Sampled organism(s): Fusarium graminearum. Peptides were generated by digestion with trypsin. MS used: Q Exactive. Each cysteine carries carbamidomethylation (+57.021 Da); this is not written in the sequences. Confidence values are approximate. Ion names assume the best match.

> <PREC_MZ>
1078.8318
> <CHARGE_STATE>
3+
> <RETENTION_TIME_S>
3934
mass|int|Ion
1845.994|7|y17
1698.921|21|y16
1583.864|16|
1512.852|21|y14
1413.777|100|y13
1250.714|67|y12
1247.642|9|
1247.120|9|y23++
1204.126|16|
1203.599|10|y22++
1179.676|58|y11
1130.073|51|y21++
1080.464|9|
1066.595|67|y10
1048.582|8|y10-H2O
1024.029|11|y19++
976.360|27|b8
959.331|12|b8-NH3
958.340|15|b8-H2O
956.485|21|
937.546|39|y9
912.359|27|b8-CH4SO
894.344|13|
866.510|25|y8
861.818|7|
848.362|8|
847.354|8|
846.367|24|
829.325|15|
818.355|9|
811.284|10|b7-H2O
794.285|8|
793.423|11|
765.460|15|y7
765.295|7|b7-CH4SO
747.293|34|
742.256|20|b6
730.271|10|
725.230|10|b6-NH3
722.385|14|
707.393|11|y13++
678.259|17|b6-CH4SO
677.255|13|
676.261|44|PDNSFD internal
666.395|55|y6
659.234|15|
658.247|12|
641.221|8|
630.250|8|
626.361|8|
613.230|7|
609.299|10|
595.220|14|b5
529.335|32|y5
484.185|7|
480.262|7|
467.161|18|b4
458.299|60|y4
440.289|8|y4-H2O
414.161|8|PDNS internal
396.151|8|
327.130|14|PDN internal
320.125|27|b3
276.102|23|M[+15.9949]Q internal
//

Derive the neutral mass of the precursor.
3233.474 Da, calculated as (m/z − 1.00728) × 3.

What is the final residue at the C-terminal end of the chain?
Residue: lysine (K).

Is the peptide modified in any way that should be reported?
Yes; oxidation on M4 and oxidation on M6.

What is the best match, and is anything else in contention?
GDFM[+15.9949]QM[+15.9949]SFPDNSFDAVYAIEATVHAPTLK
Probability correct: 99%
Alternatives: -